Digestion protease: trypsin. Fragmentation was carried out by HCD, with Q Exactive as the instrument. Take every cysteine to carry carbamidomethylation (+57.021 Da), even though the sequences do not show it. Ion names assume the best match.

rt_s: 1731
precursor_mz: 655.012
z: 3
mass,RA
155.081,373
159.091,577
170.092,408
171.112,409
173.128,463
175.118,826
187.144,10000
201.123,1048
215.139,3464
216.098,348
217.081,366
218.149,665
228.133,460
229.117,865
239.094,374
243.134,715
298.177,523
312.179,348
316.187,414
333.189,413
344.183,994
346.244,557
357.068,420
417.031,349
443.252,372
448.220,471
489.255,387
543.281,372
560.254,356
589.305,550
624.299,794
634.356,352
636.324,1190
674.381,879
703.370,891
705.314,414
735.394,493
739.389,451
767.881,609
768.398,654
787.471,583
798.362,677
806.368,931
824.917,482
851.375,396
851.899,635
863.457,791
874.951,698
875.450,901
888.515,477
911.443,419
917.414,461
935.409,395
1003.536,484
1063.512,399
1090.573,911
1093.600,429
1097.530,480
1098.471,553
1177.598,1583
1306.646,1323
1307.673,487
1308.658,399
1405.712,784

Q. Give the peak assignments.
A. y2 at 218.149; y3 at 346.244; y6 at 674.381; y7 at 787.471; y8 at 888.515; y9 at 1003.536; y10 at 1090.573; y11 at 1177.598; y11++ at 589.305; y12 at 1306.646; y13 at 1405.712; y14++ at 767.881; y16++ at 874.951; b2 at 215.139; b3 at 316.187; y2-NH3 at 201.123; b3-H2O at 298.177; a2 at 187.144; int. ES at 217.081; int. EV at 229.117; int. LE at 243.134; int. TLE at 344.183; int. TLEV at 443.252; y16++ 13C at 875.450

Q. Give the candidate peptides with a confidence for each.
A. TITLEVESSDTIDNVKAK
Certainty: 99%

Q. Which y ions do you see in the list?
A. y2, y3, y6, y7, y8, y9, y10, y11, y12, y13, y14 and y16.